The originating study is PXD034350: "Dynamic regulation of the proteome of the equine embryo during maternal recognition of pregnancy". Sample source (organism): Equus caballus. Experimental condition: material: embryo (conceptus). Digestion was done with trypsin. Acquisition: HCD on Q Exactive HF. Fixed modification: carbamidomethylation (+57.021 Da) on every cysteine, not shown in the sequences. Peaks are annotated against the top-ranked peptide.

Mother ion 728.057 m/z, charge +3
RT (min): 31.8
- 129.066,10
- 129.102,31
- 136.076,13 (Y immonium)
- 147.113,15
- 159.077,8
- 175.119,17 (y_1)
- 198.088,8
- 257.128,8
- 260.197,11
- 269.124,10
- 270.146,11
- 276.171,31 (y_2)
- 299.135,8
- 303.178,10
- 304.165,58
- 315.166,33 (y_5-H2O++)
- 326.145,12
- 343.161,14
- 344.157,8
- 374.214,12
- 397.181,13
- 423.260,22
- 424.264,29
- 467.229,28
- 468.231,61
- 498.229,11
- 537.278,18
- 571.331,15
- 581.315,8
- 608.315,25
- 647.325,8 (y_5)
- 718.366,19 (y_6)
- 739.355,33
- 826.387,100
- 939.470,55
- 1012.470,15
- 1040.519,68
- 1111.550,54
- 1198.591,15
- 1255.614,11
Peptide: LQEVGRTEPELLVAHAYTR
Certainty: toss-up, 60%
Lower-ranked matches: something else, toss-up, 40%
Probable second peptide in the scan: AGAGSATLSMAYAGAR/2 at m/z 727.86, with b_2 129.066, y_3 303.178, b_5 344.157, y_4 374.214, y_5 537.278, y_6 608.315, y_7 739.355, y_8 826.387, y_9 939.470, y_10 1040.519, y_11 1111.550, y_12 1198.591, y_13 1255.614